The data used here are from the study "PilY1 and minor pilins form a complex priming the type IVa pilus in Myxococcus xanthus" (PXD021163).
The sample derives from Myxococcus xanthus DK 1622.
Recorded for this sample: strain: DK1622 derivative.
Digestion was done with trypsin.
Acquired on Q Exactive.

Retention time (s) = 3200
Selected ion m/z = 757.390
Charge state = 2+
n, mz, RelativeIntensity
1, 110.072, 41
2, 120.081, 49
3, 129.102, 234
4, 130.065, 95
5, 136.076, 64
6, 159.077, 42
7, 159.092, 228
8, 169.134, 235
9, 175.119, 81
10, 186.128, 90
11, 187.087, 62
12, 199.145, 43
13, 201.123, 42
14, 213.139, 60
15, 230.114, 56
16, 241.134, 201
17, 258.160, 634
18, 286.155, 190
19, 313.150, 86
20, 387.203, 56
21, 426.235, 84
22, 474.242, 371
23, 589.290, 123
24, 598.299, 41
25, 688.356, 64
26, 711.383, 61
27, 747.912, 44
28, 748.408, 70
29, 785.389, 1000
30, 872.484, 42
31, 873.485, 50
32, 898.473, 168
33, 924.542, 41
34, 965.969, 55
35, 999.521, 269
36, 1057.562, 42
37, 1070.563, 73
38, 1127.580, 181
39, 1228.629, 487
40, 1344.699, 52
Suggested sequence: WVTGATLPVDGGQGR
Match probability: 0.99
Mods: none
Backbone bonds with an ion: 8 of 14
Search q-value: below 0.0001
Protein: 3-oxoacyl-(Acyl-carrier-protein) reductase (MXAN_6909, Q1CX50)
Taxon: Myxococcus xanthus
Measured neutral mass: 1512.765 Da
Fragment ions:
ion	m/z
y1	175.119
y5	474.242
y8	785.389
y9	898.473
y10	999.521
y11	1070.563
y12	1127.580
y13	1228.629
b2	286.155
b3	387.203
b6-H2O	598.299
b7-H2O	711.383
a2	258.160
internal TG	159.077
internal VT	201.123
internal TGA	230.114
W immonium	159.092